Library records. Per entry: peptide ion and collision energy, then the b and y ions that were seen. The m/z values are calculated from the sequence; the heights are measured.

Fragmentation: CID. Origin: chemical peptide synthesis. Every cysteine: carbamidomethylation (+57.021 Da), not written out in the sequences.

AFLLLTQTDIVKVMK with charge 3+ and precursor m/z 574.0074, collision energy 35
189.114 1 y3++
219.113 8 b2
253.162 1 y4++
278.153 1 y2
332.197 10 b3
359.238 2 y6++
377.222 1 y3
445.281 9 b4
467.276 2 y8++
531.305 8 y9++
558.365 18 b5
581.829 15 y10++
604.385 1 y5
638.371 34 y11++
659.413 3 b6
672.400 2 b12++
694.913 33 y12++
717.469 2 y6
721.935 12 b13++
751.455 100 y13++
787.455 9 b14++
787.471 9 b7
824.989 1 y14++
832.496 1 y7
888.519 1 b8
933.544 1 y8
1003.546 1 b9
1061.602 1 y9
1116.630 1 b10
1215.698 1 b11
1343.793 1 b12
1442.862 1 b13

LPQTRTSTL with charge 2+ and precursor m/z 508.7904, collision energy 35
211.144 3 b2
233.150 3 y2
298.679 1 b5++
320.182 1 y3
339.203 1 b3
349.203 1 b6++
392.719 1 b7++
403.722 4 y7++
421.229 1 y4
440.250 1 b4
443.243 24 b8++
452.248 100 y8++
577.330 3 y5
596.352 3 b5
678.378 9 y6
697.399 2 b6
784.431 4 b7
806.437 14 y7
885.479 3 b8
903.489 5 y8

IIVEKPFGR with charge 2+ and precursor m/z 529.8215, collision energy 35
175.119 6 y1
227.175 22 b2
232.140 1 y2
238.634 1 y4++
292.194 1 b5++
302.682 6 y5++
326.244 6 b3
367.203 4 y6++
414.255 1 b7++
416.737 100 y7++
455.286 13 b4
473.279 31 y8++
476.262 65 y4
583.381 4 b5
604.357 28 y5
680.434 1 b6
733.399 35 y6
827.503 1 b7
832.468 59 y7
884.524 5 b8
945.552 1 y8

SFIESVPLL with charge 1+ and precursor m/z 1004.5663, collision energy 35
342.239 6 y3
348.192 3 b3
441.307 3 y4
477.234 9 b4
528.339 21 y5
564.266 4 b5
657.382 1 y6
663.335 100 b6
760.388 2 b7
770.466 1 y7
873.472 9 b8
917.534 1 y8

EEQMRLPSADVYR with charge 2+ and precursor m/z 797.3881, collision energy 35
259.092 1 b2
338.182 3 y2
387.151 2 b3
394.192 1 b6++
404.203 1 y7++
437.251 77 y3
486.234 1 b8++
518.192 1 b4
538.796 1 y9++
552.278 5 y4
579.266 2 b10++
604.316 4 y10++
623.315 4 y5
668.346 51 y11++
674.293 13 b5
710.332 5 b12++
710.347 5 y6
732.867 70 y12++
787.377 17 b6
807.400 42 y7
884.429 1 b7
920.484 22 y8
971.461 2 b8
1042.499 6 b9
1076.585 1 y9
1157.526 100 b10
1207.625 1 y10
1256.594 11 b11
1335.684 1 y11
1419.657 12 b12

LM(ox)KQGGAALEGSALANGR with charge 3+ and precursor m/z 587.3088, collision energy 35
175.119 1 y1
195.114 1 b3++
209.114 1 y4++
232.140 10 y2
259.144 1 b4++
261.127 6 b2
265.656 1 y5++
301.174 1 y6++
316.165 1 b6++
344.690 1 y7++
346.183 39 y3
351.684 1 b7++
373.201 5 y8++
387.202 11 b8++
389.222 4 b3
417.220 99 y4
437.723 9 y9++
443.744 38 b9++
494.265 29 y10++
508.266 100 b10++
517.280 7 b4
530.305 92 y5
536.776 24 b11++
565.302 3 y12++
574.302 7 b5
580.292 5 b12++
593.812 2 y13++
601.342 44 y6
615.811 67 b13++
622.323 1 y14++
631.323 5 b6
672.353 51 b14++
686.352 4 y15++
688.374 29 y7
702.360 9 b7
707.872 40 b15++
745.395 80 y8
750.400 27 y16++
764.893 13 b16++
773.397 20 b8
823.918 4 y17++
874.438 29 y9
886.482 17 b9
987.522 4 y10
1015.524 6 b10
1058.559 1 y11
1072.546 2 b11
1129.596 1 y12
1159.578 1 b12
1230.615 1 b13